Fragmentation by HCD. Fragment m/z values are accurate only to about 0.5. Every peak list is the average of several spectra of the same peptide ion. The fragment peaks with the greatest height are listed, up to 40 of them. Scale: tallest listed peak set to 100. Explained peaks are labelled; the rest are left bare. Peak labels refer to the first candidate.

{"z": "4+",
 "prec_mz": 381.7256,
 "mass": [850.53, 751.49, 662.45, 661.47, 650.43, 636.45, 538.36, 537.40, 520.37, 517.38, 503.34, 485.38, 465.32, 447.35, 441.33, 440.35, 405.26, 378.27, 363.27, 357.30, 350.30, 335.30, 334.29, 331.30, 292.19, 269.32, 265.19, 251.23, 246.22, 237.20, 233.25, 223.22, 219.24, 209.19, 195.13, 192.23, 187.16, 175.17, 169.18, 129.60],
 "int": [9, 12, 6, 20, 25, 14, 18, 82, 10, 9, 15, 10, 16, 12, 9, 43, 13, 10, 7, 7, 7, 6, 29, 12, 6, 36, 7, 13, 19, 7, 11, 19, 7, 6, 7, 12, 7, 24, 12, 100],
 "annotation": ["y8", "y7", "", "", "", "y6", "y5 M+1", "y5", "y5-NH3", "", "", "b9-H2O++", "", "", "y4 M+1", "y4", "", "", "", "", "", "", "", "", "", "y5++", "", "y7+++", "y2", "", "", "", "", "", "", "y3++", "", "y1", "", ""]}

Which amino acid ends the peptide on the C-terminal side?
R (arginine).

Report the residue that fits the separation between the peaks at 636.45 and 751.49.
The separation is 115.04, consistent with aspartate (D) at residue mass 115.03.

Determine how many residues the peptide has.
14 residues.

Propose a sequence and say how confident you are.
1. VKPVHIVDVPGHAR (prob. 99%)